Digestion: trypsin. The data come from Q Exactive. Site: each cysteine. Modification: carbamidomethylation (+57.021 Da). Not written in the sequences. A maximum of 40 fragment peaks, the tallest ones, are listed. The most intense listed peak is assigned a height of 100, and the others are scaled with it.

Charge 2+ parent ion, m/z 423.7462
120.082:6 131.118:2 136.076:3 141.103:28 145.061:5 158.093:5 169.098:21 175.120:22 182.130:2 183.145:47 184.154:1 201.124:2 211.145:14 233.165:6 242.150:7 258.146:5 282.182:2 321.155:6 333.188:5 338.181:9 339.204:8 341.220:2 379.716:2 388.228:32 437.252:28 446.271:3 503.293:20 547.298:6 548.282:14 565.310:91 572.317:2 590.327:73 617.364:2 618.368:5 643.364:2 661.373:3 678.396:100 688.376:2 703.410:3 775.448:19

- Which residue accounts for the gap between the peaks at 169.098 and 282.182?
  Peak-to-peak difference 113.084; matches leucine or isoleucine (L/I), residue mass 113.084.

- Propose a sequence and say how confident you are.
  1. APLQVYR - very strong

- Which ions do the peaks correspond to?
  678.396: y5
565.310: y4
388.228: y6++
437.252: y3
141.103: a2
175.120: y1
169.098: b2
775.448: y6
211.145: internal-PL
548.282: y4-NH3
338.181: y2
339.204: internal-PLQ
242.150: internal-LQ
547.298: y4-H2O
321.155: y2-NH3
158.093: y1-NH3
661.373: y5-NH3
136.076: immonium Y
379.716: y6-NH3++
341.220: internal-LQV
282.182: b3
Likely co-fragmented peptide: SGISGLTGR, charge 2, m/z 424.24; its peaks: b2 145.061, b3 258.146, y3 333.188, y4 446.271, y5 503.293, y6 590.327, y7 703.410